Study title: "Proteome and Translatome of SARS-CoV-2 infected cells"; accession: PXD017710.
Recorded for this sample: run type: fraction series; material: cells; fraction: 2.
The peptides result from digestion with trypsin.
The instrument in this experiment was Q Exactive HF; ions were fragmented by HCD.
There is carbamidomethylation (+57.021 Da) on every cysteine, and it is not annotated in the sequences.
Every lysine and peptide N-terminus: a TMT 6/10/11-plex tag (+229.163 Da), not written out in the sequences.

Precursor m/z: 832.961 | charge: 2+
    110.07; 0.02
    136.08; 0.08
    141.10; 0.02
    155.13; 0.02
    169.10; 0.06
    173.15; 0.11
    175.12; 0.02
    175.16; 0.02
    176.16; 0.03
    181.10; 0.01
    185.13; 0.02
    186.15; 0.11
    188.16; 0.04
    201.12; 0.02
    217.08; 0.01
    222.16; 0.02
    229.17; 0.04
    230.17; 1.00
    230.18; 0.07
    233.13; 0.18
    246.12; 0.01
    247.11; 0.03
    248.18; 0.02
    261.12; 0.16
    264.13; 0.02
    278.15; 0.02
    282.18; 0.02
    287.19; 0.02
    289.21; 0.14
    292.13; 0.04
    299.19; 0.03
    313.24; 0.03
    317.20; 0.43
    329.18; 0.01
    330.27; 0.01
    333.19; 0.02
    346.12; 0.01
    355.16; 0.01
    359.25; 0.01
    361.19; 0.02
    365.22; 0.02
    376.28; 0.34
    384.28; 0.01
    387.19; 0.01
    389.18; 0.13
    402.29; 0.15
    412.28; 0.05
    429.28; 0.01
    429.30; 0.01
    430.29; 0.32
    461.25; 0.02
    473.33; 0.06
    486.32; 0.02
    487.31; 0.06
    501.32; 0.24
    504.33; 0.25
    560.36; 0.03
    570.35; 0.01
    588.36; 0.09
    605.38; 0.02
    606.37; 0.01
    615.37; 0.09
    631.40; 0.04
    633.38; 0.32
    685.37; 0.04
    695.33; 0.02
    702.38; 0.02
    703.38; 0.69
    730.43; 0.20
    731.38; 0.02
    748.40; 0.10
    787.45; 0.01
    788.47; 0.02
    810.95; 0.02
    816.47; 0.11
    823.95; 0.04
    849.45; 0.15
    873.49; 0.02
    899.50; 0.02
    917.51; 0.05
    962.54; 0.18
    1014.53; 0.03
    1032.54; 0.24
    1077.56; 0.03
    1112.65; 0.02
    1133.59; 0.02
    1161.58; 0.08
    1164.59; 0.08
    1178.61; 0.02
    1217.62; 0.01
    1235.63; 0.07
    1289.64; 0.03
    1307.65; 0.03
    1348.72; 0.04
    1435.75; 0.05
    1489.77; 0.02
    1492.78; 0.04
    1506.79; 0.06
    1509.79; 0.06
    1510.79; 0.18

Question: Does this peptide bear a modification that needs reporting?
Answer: No, nothing to report.

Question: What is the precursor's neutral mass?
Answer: Multiplying (m/z − 1.00728) by 2 gives a neutral mass of 1663.907 Da.

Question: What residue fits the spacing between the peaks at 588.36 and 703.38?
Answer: The gap amounts to 115.02; the matching residue is aspartate (D) at residue mass 115.03.

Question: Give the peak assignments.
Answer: y1 +K at 376.28 | y2 +Q at 504.33 | y3 +E at 633.38 | y4 +D at 748.40 | y5 +T at 849.45 | y6 +I at 962.54 | y7 +D at 1077.56 | y8 +S at 1164.59 | y9 +A at 1235.63 | y10 +L at 1348.72 | b1 +S at 317.20 | b2 +L at 430.29 | b3 +A at 501.32 | b4 +S at 588.36 | b5 +D at 703.38 | b6 +I at 816.47 | b7 +T at 917.51 | b8 +D at 1032.54 | b9 +E at 1161.58 | b10 +Q at 1289.64 | y1-NH3 at 359.25 | y2-H2O at 486.32 | y2-NH3 at 487.31 | y3-H2O at 615.37 | y4-NH3 at 731.38 | y9-H2O at 1217.62 | b2-H2O at 412.28 | b4-H2O at 570.35 | b5-H2O at 685.37 | b7-H2O at 899.50 | b8-H2O at 1014.53 | a1 at 289.21 | a2 at 402.29 | a3 at 473.33 | a4 at 560.36 | a6 at 788.47 | a9 at 1133.59 | parent-H2O^2 at 823.95 | int. LA at 185.13 | int. TD at 217.08 | int. TDE at 346.12 | int. LASD at 387.19 | cleaved tag at 230.17

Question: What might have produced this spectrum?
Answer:
  SLASDITDEQK (secure)

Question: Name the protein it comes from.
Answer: Ribosyldihydronicotinamide dehydrogenase [quinone] (NQO2, P16083), residues 80 to 90.

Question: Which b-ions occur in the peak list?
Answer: b1, b2, b3, b4, b5, b6, b7, b8, b9 and b10.

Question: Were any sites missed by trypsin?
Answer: Zero.

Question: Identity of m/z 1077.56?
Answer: The peak at m/z 1077.56 is the ion y7, which here means the last 7 residues (DITDEQK), charge 1+.